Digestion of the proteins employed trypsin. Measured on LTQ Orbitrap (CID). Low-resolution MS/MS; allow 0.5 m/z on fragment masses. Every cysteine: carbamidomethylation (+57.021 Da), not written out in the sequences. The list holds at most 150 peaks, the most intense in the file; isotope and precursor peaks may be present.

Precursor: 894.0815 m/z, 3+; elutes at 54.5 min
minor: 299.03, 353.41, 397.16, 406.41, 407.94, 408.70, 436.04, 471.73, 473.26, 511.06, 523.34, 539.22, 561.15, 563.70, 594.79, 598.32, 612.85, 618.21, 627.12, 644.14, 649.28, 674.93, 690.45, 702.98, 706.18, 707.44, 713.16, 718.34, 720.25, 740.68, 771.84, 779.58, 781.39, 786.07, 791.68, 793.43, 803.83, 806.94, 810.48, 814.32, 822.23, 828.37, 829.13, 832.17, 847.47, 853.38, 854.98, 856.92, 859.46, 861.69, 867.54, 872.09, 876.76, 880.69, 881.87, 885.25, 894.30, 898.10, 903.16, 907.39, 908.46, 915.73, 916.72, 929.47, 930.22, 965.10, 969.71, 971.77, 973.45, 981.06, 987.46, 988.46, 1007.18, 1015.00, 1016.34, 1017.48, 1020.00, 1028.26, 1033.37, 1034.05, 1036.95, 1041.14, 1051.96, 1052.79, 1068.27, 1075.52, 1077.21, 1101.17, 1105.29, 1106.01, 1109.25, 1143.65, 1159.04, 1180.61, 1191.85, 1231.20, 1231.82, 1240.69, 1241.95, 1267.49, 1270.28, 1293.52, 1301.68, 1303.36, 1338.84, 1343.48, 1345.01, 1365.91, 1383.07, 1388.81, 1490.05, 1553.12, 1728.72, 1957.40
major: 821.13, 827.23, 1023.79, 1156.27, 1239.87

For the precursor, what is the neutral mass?
Take the m/z, subtract 1.00728, multiply what remains by 3, and you get 2679.223 Da.

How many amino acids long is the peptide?
24 amino acid residues.

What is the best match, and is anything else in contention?
SNPATYTSVFDDMRDLFASTNEAK [confident]

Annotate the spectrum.
299.03 [b3]; 649.28 [y6]; 720.25 [y7]; 806.94 [y14^2+]; 821.13 [y22-H2O^3+]; 827.23 [y22^3+]; 859.46 [y23-H2O^3+ or y23-NH3^3+]; 867.54 [y8]; 907.39 [b16^2+]; 930.22 [y16^2+]; 971.77 [b17-H2O^2+]; 973.45 [y17^2+]; 981.06 [b17^2+]; 1016.34 [b18^2+]; 1023.79 [y18^2+]; 1105.29 [y19^2+]; 1156.27 [y20^2+]; 1191.85 [y21^2+]; 1239.87 [y22^2+]; 1267.49 [b23^2+]

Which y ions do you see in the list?
y6, y7, y8, y14, y16, y17, y18, y19, y20, y21 and y22.

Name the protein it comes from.
UvrABC system protein A (uvrA, A0A2T5IMH8), residues 697 to 720.

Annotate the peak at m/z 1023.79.
m/z 1023.79 is labelled y18^2+, which refers to the last 18 residues (TSVFDDMRDLFASTNEAK), charge 2+.

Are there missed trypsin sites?
Cleavage did not occur after R14; the total is 1.